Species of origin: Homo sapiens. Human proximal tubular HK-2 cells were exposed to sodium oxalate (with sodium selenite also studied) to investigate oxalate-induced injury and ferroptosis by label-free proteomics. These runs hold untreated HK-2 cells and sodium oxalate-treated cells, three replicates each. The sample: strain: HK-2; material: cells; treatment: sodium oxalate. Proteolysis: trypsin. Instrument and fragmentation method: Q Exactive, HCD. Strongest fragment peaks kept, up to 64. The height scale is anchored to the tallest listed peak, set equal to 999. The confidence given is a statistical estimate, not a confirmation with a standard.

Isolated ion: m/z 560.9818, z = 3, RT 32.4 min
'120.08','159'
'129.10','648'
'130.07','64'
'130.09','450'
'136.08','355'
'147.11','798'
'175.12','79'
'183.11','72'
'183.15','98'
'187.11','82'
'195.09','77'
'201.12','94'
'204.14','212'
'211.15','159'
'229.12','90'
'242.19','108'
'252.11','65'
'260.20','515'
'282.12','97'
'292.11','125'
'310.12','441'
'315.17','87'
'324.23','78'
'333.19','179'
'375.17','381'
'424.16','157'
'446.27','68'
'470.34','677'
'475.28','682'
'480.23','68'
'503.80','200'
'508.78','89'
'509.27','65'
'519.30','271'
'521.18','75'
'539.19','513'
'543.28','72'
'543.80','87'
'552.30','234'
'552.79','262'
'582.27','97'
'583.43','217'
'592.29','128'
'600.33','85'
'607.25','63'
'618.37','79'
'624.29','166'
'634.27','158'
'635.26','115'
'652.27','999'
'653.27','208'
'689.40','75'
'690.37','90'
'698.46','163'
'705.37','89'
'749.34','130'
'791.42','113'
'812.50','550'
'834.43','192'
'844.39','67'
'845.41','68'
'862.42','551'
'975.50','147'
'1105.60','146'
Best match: VSNFKPGVYAVSVTGR
Confidence: fairly high
Not ruled out: none close
PTMs: none
Formula: C76H121N21O22
Monoisotopic mass: 1679.8995 Da
Share of listed intensity explained: 14%
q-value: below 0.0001
From protein: Transcription elongation factor SPT4 (SUPT4H1, P63272)
Position in protein: 77-92
Observed mass: 1679.924 Da
Stretches of unproven order: N3-K5, P6-Y9, S12-V13, T14-G15
Explained peaks: 175.12 -> y1, 333.19 -> y3, 519.30 -> y5, 618.37 -> y6, 689.40 -> y7, 1105.60 -> y11, 791.42 -> y15++, 187.11 -> b2, 315.17 -> y3-H2O, 834.43 -> y8-H2O, 975.50 -> b9-NH3, 120.08 -> F immonium, 136.08 -> Y immonium